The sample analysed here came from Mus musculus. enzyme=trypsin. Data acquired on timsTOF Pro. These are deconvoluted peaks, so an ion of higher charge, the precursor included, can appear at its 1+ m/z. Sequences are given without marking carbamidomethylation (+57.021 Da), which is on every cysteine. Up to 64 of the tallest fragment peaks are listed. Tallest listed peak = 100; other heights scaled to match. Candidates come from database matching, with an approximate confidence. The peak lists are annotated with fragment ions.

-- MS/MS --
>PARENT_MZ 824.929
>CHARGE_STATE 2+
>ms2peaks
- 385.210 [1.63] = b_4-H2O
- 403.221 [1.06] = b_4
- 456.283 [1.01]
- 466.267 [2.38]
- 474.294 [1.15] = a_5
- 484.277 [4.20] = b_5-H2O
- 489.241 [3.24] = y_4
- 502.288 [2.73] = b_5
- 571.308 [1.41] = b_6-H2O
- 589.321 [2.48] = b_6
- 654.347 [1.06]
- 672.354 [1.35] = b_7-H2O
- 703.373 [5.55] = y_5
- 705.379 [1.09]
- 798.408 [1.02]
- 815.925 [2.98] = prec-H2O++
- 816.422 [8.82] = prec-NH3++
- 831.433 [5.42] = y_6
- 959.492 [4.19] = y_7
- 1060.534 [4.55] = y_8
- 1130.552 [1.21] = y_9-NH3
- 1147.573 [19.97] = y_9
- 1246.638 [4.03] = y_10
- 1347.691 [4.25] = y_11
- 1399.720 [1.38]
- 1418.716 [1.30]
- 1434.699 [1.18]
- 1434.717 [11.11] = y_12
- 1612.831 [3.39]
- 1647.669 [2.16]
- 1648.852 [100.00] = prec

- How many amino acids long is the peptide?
  Peptide length = 14 residues.

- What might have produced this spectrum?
  1. TLSTVSTQQK[+86.0368]QADR | fairly confident, 90%

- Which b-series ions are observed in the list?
  b4, b5 and b6.

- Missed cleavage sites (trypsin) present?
  Missed sites: 0.